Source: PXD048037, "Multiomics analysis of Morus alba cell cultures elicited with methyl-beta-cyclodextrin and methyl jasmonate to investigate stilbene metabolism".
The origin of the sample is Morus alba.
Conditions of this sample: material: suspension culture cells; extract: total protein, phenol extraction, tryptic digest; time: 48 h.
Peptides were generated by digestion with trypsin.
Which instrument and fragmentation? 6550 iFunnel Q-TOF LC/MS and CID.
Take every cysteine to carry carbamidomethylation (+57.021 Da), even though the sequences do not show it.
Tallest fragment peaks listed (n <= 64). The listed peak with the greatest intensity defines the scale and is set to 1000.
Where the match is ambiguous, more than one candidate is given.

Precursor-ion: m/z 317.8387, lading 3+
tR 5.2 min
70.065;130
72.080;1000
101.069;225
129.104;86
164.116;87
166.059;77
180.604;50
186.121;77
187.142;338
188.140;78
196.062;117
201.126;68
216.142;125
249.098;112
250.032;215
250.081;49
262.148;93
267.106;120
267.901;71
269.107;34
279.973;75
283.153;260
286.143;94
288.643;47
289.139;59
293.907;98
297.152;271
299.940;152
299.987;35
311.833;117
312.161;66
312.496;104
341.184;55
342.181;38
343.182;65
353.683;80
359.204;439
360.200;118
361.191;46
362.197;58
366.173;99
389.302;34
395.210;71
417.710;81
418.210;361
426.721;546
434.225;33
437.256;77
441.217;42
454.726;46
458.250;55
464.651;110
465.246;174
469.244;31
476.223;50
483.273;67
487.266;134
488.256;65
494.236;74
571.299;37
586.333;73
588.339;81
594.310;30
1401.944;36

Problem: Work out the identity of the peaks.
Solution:
262.148	y2
359.204	y3
487.266	y4
586.333	y5
362.197	y6(2+)
426.721	y7(2+)
366.173	b3
465.246	b4
297.152	b5(2+)
342.181	y3-17
469.244	y4-18
353.683	y6-17(2+)
417.710	y7-18(2+)
418.210	y7-17(2+)
288.643	b5-17(2+)
201.126	a2
311.833	precursor-18(3+)
312.161	precursor-17(3+)
494.236	int(EHVQ)
70.065	imm P
72.080	imm V
101.069	imm Q

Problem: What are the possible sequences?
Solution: VEHVQPSR
Confidence in the match: 99%

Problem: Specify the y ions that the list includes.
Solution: y2, y3, y4, y5, y6 and y7.

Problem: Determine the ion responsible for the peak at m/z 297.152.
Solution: The ion b5(2+) accounts for m/z 297.152: the first 5 residues (VEHVQ), charge 2+.

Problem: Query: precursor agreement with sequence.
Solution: By calculation the m/z is 317.8384, which means an error of +0.9 ppm.

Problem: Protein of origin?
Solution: 60S ribosomal protein L21-2 (L484_007317, W9RQ16, Morus notabilis), residues 93 to 100.